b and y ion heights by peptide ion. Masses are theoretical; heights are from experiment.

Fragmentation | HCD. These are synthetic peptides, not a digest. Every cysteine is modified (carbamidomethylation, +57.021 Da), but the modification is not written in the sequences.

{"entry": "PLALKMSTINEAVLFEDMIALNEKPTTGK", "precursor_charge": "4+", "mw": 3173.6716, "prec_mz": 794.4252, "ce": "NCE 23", "msms": [[147.113, 3, "y_1"], [204.134, 2, "y_2"], [211.144, 19, "b_2"], [282.181, 9, "b_3"], [305.182, 2, "y_3"], [316.192, 1, "y_6²⁺"], [395.265, 7, "b_4"], [421.744, 2, "b_8²⁺"], [437.735, 2, "y_8²⁺"], [478.286, 6, "b_9²⁺"], [494.277, 1, "y_9²⁺"], [503.282, 8, "y_5"], [523.360, 3, "b_5"], [529.796, 3, "y_10²⁺"], [535.307, 10, "b_10²⁺"], [565.287, 2, "y_15³⁺"], [586.338, 6, "y_11²⁺"], [599.829, 38, "b_11²⁺"], [602.982, 7, "y_16³⁺"], [631.377, 3, "y_6"], [635.347, 75, "b_12²⁺"], [636.005, 3, "y_17³⁺"], [651.858, 6, "y_12²⁺"], [654.401, 3, "b_6"], [684.881, 48, "b_13²⁺"], [702.698, 2, "y_19³⁺"], [709.371, 11, "y_13²⁺"], [740.712, 4, "y_20³⁺"], [741.423, 22, "b_14²⁺"], [741.433, 22, "b_7"], [773.893, 37, "y_14²⁺"], [778.407, 2, "y_21³⁺"], [814.958, 3, "b_15²⁺"], [842.480, 5, "b_8"], [847.427, 100, "y_15²⁺"], [874.463, 6, "y_8"], [879.479, 4, "b_16²⁺"], [903.969, 87, "y_16²⁺"], [927.478, 5, "y_25³⁺"], [953.503, 46, "y_17²⁺"], [955.565, 13, "b_9"], [989.022, 17, "y_18²⁺"], [1026.547, 5, "y_28³⁺"], [1053.543, 9, "y_19²⁺"], [1058.584, 6, "y_10"], [1110.564, 10, "y_20²⁺"], [1269.687, 4, "b_12"]]}

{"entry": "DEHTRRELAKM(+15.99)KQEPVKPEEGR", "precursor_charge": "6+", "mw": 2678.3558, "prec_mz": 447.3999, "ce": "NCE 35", "msms": [[175.119, 7, "y_1"], [181.095, 3, "y_3²⁺"], [232.140, 34, "y_2"], [245.077, 6, "b_2"], [294.143, 78, "y_5²⁺"], [304.503, 37, "y_8³⁺"], [308.814, 5, "b_7³⁺"], [346.509, 3, "b_8³⁺"], [358.190, 44, "y_6²⁺"], [361.183, 40, "y_3"], [370.188, 3, "b_9³⁺"], [398.196, 3, "b_6²⁺"], [407.725, 10, "y_7²⁺"], [412.886, 6, "b_10³⁺"], [432.902, 4, "y_11³⁺"], [456.251, 89, "y_8²⁺"], [461.898, 2, "b_11³⁺"], [462.718, 8, "b_7²⁺"], [490.226, 24, "y_4"], [504.596, 6, "b_12³⁺"], [519.260, 6, "b_8²⁺"], [520.772, 6, "y_9²⁺"], [524.612, 3, "y_13³⁺"], [547.283, 7, "b_13³⁺"], [548.291, 3, "y_14³⁺"], [554.778, 8, "b_9²⁺"], [584.801, 3, "y_10²⁺"], [587.278, 100, "y_5"], [590.297, 7, "b_14³⁺"], [618.826, 7, "b_10²⁺"], [622.648, 3, "b_15³⁺"], [655.671, 2, "b_16³⁺"], [715.373, 15, "y_6"], [814.442, 4, "y_7"], [911.495, 2, "y_8"]]}

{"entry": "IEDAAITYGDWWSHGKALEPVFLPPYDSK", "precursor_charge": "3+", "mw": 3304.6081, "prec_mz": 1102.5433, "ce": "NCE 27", "msms": [[147.113, 2, "y_1"], [234.145, 9, "y_2"], [243.134, 17, "b_2"], [349.172, 3, "y_3"], [358.161, 23, "b_3"], [429.198, 15, "b_4"], [500.235, 48, "b_5"], [581.811, 4, "y_10²⁺"], [609.288, 7, "y_5"], [613.319, 14, "b_6"], [706.341, 100, "y_6"], [714.367, 6, "b_7"], [819.425, 10, "y_7"], [830.951, 3, "y_15²⁺"], [877.430, 2, "b_8"], [899.480, 2, "y_16²⁺"], [942.996, 4, "y_17²⁺"], [951.444, 3, "b_17²⁺"], [966.493, 8, "y_8"], [1007.987, 3, "b_18²⁺"], [1036.036, 3, "y_18²⁺"], [1072.508, 7, "b_19²⁺"], [1129.076, 4, "y_19²⁺"], [1162.614, 29, "y_10"], [1186.589, 2, "y_20²⁺"], [1215.100, 11, "y_21²⁺"], [1235.558, 2, "b_11"], [1291.657, 7, "y_11"], [1296.632, 8, "y_22²⁺"], [1300.645, 2, "b_23²⁺"], [1347.155, 18, "y_23²⁺"], [1349.171, 6, "b_24²⁺"], [1403.697, 10, "y_24²⁺"], [1439.216, 3, "y_25²⁺"], [1474.734, 1, "y_26²⁺"], [1475.778, 8, "y_13"], [1532.248, 4, "y_27²⁺"], [1660.895, 1, "y_15"]]}

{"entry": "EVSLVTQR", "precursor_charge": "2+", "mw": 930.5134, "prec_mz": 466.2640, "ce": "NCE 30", "msms": [[175.119, 9, "y_1"], [229.118, 11, "b_2"], [316.150, 6, "b_3"], [404.225, 51, "y_3"], [429.234, 1, "b_4"], [503.294, 100, "y_4"], [616.378, 13, "y_5"], [703.410, 70, "y_6"]]}

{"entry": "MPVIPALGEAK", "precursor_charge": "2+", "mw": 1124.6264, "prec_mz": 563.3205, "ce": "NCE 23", "msms": [[147.113, 1, "y_1"], [218.150, 7, "y_2"], [229.101, 10, "b_2"], [328.169, 36, "b_3"], [343.198, 6, "y_7²⁺"], [347.193, 1, "y_3"], [399.740, 1, "y_8²⁺"], [404.214, 2, "y_4"], [441.253, 42, "b_4"], [449.274, 1, "y_9²⁺"], [497.800, 77, "y_10²⁺"], [517.298, 1, "y_5"], [538.306, 1, "b_5"], [588.335, 2, "y_6"], [609.343, 1, "b_6"], [685.388, 100, "y_7"], [722.427, 1, "b_7"], [779.448, 1, "b_8"], [798.472, 21, "y_8"], [897.540, 21, "y_9"], [908.491, 4, "b_9"], [979.528, 1, "b_10"], [994.593, 19, "y_10"]]}

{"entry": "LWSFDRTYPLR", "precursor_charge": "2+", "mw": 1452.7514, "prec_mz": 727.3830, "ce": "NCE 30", "msms": [[175.119, 58, "y_1"], [300.171, 19, "b_2"], [385.256, 12, "y_3"], [387.203, 5, "b_3"], [403.238, 100, "y_6²⁺"], [460.751, 1, "y_7²⁺"], [534.285, 3, "y_8²⁺"], [548.319, 8, "y_4"], [577.801, 7, "y_9²⁺"], [649.367, 9, "y_5"], [670.841, 9, "y_10²⁺"], [906.447, 3, "b_7"], [1069.510, 17, "b_8"], [1154.595, 1, "y_9"], [1279.647, 28, "b_10"]]}

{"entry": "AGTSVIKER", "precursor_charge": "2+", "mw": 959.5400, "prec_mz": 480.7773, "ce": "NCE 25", "msms": [[129.066, 7, "b_2"], [175.119, 46, "y_1"], [230.114, 15, "b_3"], [304.162, 15, "y_2"], [317.146, 8, "b_4"], [366.224, 50, "y_6²⁺"], [416.214, 11, "b_5"], [416.748, 78, "y_7²⁺"], [432.257, 39, "y_3"], [445.259, 52, "y_8²⁺"], [545.341, 100, "y_4"], [644.409, 43, "y_5"], [731.441, 44, "y_6"], [786.436, 27, "b_8"], [832.489, 11, "y_7"]]}

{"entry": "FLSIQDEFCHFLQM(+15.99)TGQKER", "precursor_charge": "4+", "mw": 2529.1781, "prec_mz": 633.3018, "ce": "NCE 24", "msms": [[175.119, 1, "y_1"], [261.160, 27, "b_2"], [348.192, 6, "b_3"], [359.696, 1, "y_6²⁺"], [433.213, 1, "y_7²⁺"], [461.276, 1, "b_4"], [464.235, 1, "y_11³⁺"], [497.243, 1, "y_8²⁺"], [553.785, 1, "y_9²⁺"], [566.601, 1, "y_13³⁺"], [589.334, 1, "b_5"], [609.615, 3, "y_14³⁺"], [617.337, 1, "y_5"], [627.319, 3, "y_10²⁺"], [647.958, 8, "y_15³⁺"], [690.644, 25, "y_16³⁺"], [695.848, 2, "y_11²⁺"], [718.384, 1, "y_6"], [728.338, 14, "y_17³⁺"], [743.015, 1, "b_18³⁺"], [757.349, 100, "y_18³⁺"], [775.864, 2, "y_12²⁺"], [795.044, 8, "y_19³⁺"], [849.398, 3, "y_13²⁺"], [865.420, 1, "y_7"], [913.919, 2, "y_14²⁺"], [971.433, 7, "y_15²⁺"], [993.478, 1, "y_8"], [1035.462, 8, "y_16²⁺"]]}

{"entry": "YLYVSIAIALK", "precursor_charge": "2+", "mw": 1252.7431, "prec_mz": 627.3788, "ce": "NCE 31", "msms": [[147.113, 23, "y_1"], [260.197, 18, "y_2"], [277.155, 92, "b_2"], [331.234, 23, "y_3"], [440.218, 35, "b_3"], [444.318, 14, "y_4"], [515.355, 27, "y_5"], [628.439, 21, "y_6"], [715.471, 77, "y_7"], [814.540, 44, "y_8"], [977.603, 100, "y_9"]]}

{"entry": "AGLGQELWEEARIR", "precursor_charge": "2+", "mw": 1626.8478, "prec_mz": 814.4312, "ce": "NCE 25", "msms": [[175.119, 48, "y_1"], [288.203, 100, "y_2"], [427.230, 7, "b_5"], [515.341, 34, "y_4"], [536.799, 11, "y_8²⁺"], [556.273, 7, "b_6"], [601.320, 8, "y_9²⁺"], [644.384, 18, "y_5"], [669.357, 20, "b_7"], [693.860, 21, "y_11²⁺"], [727.375, 6, "b_13²⁺"], [778.913, 5, "y_13²⁺"], [855.436, 6, "b_8"], [959.506, 10, "y_7"], [984.479, 14, "b_9"], [1072.590, 11, "y_8"], [1113.521, 21, "b_10"], [1340.659, 38, "b_12"], [1453.743, 31, "b_13"]]}

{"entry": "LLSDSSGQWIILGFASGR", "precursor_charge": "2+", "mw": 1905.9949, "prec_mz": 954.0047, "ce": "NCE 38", "msms": [[175.119, 51, "y_1"], [227.175, 38, "b_2"], [232.140, 9, "y_2"], [314.207, 9, "b_3"], [319.172, 21, "y_3"], [390.210, 29, "y_4"], [537.278, 9, "y_5"], [594.299, 97, "y_6"], [707.383, 99, "y_7"], [820.468, 100, "y_8"], [933.552, 74, "y_9"], [1119.631, 65, "y_10"], [1247.690, 9, "y_11"], [1304.711, 42, "y_12"], [1391.743, 23, "y_13"]]}

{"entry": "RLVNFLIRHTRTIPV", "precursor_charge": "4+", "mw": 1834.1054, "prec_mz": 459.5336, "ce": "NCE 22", "msms": [[118.086, 3, "y_1"], [215.139, 15, "y_2"], [270.192, 2, "b_2"], [327.198, 1, "y_8³⁺"], [369.261, 3, "b_3"], [402.587, 2, "y_10³⁺"], [412.243, 1, "y_7²⁺"], [451.610, 3, "y_11³⁺"], [483.304, 10, "b_4"], [489.625, 1, "y_12³⁺"], [503.304, 2, "b_12³⁺"], [540.998, 100, "b_13³⁺"], [546.835, 17, "y_9²⁺"], [585.372, 2, "y_5"], [603.378, 12, "y_10²⁺"], [630.372, 6, "b_5"], [676.912, 7, "y_11²⁺"], [733.933, 2, "y_12²⁺"]]}